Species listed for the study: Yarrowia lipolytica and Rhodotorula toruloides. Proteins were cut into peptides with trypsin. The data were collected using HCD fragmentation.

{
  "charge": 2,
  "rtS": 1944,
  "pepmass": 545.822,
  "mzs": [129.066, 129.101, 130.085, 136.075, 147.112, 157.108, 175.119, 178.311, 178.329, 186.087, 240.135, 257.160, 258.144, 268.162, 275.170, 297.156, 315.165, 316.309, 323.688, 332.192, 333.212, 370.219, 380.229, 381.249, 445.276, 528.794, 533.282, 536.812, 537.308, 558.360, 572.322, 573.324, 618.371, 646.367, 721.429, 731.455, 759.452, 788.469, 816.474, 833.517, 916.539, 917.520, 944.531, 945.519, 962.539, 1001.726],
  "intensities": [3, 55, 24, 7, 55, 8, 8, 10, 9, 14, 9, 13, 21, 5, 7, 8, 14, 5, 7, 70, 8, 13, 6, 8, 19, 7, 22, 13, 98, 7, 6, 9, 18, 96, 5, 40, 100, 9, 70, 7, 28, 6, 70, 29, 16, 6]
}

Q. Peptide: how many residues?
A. Length: 9 residues.

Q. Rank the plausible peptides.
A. RNVYLIGQK
Conf.: 99%

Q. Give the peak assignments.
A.
y1 +K: 147.112
y2 +Q: 275.170
y3 +G: 332.192
y4 +I: 445.276
y5 +L: 558.360
y6 +Y: 721.429
b3 +RNV: 370.219
b4 +Y: 533.282
b5 +L: 646.367
b5++: 323.688
b6 +I: 759.452
b6++: 380.229
b7 +G: 816.474
b8 +Q: 944.531
y1-H2O: 129.101
y1-NH3: 130.085
y2-H2O: 257.160
y2-NH3: 258.144
y3-NH3: 315.165
y8-NH3: 917.520
a5: 618.371
a6: 731.455
a8: 916.539
precursor-H2O++: 536.812
precursor-NH3++: 537.308
internal GQ: 186.087
imm Y: 136.075

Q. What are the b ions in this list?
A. b3, b4, b5, b6, b7 and b8.

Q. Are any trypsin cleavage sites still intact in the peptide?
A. Uncut after R1; total 1.